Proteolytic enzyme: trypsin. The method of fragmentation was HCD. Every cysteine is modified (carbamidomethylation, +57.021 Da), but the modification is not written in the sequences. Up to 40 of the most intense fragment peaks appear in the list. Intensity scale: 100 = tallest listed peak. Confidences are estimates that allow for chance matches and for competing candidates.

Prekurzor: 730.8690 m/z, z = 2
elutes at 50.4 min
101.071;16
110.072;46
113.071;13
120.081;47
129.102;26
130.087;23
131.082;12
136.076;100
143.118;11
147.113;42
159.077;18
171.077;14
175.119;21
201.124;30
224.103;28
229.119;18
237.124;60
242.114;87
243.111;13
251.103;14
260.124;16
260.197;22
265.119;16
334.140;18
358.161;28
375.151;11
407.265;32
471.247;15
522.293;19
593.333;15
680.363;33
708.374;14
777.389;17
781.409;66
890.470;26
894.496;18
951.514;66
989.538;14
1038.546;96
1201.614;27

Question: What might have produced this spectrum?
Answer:
  ASTYSGLTSADFLK - confident, 99%

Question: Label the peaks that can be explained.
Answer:
mz,ion
120.081,F immonium
129.102,y1-H2O
130.087,y1-NH3
131.082,a2
136.076,Y immonium
147.113,y1
159.077,b2
237.124,internal TY-CO
242.114,b3-H2O
251.103,internal YS
260.124,b3
260.197,y2
265.119,internal TY
334.140,internal ADF
375.151,internal TSAD
407.265,y3
522.293,y4
593.333,y5
680.363,y6
781.409,y7
894.496,y8
951.514,y9
1038.546,y10
1201.614,y11

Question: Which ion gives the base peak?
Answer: m/z 136.076 represents Y immonium, namely the immonium ion of tyrosine.

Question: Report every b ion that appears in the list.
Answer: b2 and b3.